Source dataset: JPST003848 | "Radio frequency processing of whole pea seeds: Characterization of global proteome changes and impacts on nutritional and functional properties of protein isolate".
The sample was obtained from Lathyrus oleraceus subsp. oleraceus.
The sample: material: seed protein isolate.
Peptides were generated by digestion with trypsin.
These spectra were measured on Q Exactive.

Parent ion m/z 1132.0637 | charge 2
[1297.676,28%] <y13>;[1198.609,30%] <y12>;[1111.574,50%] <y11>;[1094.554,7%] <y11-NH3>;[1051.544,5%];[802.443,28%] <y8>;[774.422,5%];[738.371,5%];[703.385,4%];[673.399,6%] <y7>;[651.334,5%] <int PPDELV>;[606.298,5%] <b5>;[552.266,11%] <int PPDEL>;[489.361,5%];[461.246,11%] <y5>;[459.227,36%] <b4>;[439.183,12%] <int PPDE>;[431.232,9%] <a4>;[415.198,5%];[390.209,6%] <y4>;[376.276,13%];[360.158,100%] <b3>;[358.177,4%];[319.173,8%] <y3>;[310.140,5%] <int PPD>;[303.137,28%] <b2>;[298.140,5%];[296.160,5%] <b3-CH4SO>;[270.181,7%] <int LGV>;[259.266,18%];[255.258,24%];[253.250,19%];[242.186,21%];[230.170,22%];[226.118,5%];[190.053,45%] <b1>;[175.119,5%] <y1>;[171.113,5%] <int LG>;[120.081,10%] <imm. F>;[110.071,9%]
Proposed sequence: (ac)-M(ox)LGVFSSSVVSPPDELVAAGSR
Posterior probability: 0.99
Modifications: acetylation on the N-terminus and oxidation on M1
Calculated mass: 2262.1202 Da
Mass error: -3.2 ppm
Species: Pisum sativum